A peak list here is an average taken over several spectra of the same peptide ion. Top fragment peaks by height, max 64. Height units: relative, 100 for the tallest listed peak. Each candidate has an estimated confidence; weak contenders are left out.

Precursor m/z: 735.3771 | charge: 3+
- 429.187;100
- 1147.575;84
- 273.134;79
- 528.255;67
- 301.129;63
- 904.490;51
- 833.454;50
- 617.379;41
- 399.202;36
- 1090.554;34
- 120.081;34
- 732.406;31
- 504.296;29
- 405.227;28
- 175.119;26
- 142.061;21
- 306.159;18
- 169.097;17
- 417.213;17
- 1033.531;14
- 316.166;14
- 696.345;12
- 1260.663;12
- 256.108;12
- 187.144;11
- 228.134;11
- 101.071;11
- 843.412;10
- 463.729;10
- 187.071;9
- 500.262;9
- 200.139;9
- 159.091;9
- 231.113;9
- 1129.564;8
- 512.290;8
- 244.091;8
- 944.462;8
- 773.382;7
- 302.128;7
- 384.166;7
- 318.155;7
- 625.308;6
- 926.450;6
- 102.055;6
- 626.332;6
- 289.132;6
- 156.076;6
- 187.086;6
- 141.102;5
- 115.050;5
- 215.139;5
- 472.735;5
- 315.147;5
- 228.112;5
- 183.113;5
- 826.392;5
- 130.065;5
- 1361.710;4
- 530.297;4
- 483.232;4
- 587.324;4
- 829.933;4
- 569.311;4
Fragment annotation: 429.187 b3; 1147.575 y11; 273.134 a2; 528.255 b4; 301.129 b2; 904.490 y8; 833.454 y7; 617.379 y5; 1090.554 y10; 120.081 F immonium; 732.406 y6; 504.296 y4; 405.227 y3; 175.119 y1; 306.159 y2; 169.097 internal PA; 417.213 internal PAFT; 1033.531 y9; 316.166 internal PAF; 696.345 b6; 1260.663 y12; 187.144 internal TL-CO; 228.134 internal QV; 101.071 Q immonium; 843.412 b7; 187.071 internal GE; 500.262 a4; 200.139 internal QV-CO; 159.091 W immonium; 231.113 internal VM; 1129.564 y11-H2O; 244.091 internal GGE; 944.462 b8; 302.128 b2 13C; 625.308 b5; 926.450 b8-H2O; 102.055 E immonium; 289.132 y2-NH3; 141.102 internal PA-CO; 115.050 b1; 215.139 internal TL; 315.147 internal WQ; 826.392 b7-NH3; 1361.710 y13; 530.297 internal PAFTL; 587.324 internal PAFTLG; 829.933 y16-H2O^2
Best hit: [Carbamidomethyl]-GWQVPAFTLGGEATDIVVMR
Confidence: confident, 99%
Intensity explained: 87%
Backbone bonds with an ion: 19 of 19
Residues the ladder does not order: none

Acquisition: Sample from Escherichia coli. Which fragmentation method? HCD.